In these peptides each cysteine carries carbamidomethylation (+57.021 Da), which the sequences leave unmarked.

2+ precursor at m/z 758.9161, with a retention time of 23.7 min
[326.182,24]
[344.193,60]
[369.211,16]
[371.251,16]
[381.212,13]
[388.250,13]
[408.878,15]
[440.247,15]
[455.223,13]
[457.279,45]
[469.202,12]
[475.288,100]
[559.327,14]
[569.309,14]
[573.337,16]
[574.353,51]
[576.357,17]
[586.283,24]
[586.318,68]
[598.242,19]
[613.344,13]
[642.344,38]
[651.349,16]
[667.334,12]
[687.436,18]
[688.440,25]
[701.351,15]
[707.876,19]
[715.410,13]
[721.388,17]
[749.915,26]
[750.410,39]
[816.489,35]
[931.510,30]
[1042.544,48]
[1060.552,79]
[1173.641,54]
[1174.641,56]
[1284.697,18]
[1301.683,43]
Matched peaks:
- b3-H2O+, 326.182
- b3+, 344.193
- y3+, 388.250
- b4-NH3+, 440.247
- b4+, 457.279
- y4+, 475.288
- y5+, 574.353
- b5+, 586.318
- y11-H2O++, 642.344
- y11++, 651.349
- y6+, 687.436
- b6+, 701.351
- y12++, 715.410
- precursor-H2O++, 749.915
- precursor-NH3++, 750.410
- y7+, 816.489
- y8+, 931.510
- b9+, 1042.544
- y9+, 1060.552
- y10+, 1173.641
- y10+ isotope, 1174.641
- y11+, 1301.683
Peptide matches:
1. SKQLEDELVSLQK (prob. 99%)
Mods: none
Mass error: +2.1 ppm
Share of listed intensity explained: 75%
Stretches of unproven order: L11-K13

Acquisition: The sample originates from Ovis aries. The peptides come from proteins digested with trypsin. The mass spectrometer used for acquisition was timsTOF Pro.